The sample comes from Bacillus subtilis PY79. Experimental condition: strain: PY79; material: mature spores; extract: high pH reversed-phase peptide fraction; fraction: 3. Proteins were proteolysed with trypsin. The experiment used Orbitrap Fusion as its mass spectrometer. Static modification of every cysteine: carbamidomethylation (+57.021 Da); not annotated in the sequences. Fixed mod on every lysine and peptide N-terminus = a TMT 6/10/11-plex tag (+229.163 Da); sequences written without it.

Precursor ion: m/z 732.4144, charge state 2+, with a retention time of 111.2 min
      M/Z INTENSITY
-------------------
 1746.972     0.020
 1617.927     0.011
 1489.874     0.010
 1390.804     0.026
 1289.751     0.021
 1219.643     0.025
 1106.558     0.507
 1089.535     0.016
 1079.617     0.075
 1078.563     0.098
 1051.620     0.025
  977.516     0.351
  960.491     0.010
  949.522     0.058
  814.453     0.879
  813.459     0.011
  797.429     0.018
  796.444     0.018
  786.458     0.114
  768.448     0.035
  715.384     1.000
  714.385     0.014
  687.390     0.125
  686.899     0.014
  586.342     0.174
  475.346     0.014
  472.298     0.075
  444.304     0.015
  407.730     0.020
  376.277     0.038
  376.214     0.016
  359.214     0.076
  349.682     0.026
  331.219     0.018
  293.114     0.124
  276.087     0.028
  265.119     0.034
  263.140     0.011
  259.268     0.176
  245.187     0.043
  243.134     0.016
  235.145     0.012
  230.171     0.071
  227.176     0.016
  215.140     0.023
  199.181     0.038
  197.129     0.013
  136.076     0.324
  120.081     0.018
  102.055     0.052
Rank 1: ELNEVYELLL (prob. 99%)
PTMs: only the fixed ones; Elemental formula: C65[13C]4H111N12[15N]O21; Intensity explained: 87%; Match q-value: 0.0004; From protein: Sigma-G-dependent sporulation-specific SASP protein (csgA, P54379); Residues: 73-82; Species: Bacillus subtilis; Precursor neutral mass: 1462.814 Da; Stretches of unproven order: none
Peaks accounted for:
715.384 → b4
814.453 → b5
1106.558 → b7
977.516 → b6
136.076 → imm(Y)
586.342 → b3
687.390 → a4
293.114 → internal YE
786.458 → a5
1078.563 → a7
359.214 → b1
472.298 → b2
230.171 → tag ion
949.522 → a6
102.055 → imm(E)
245.187 → y2
265.119 → internal YE-CO
1219.643 → b8
215.140 → internal EL-CO
796.444 → b5-H2O
331.219 → a1
797.429 → b5-NH3
243.134 → internal EL
1089.535 → b7-NH3
227.176 → y2-H2O
444.304 → a2
235.145 → internal VY-CO
263.140 → internal VY
960.491 → b6-NH3
Probable co-eluting peptide: EEAYKPLTVQELEEM[+15.9949]LNITEAEEFKELVK, charge 6, m/z 731.74; its peaks: y1 376.277, y2 475.346, b5 1079.617, b7 1289.751, b8 1390.804, b9 1489.874, b10 1617.927, b11 1746.972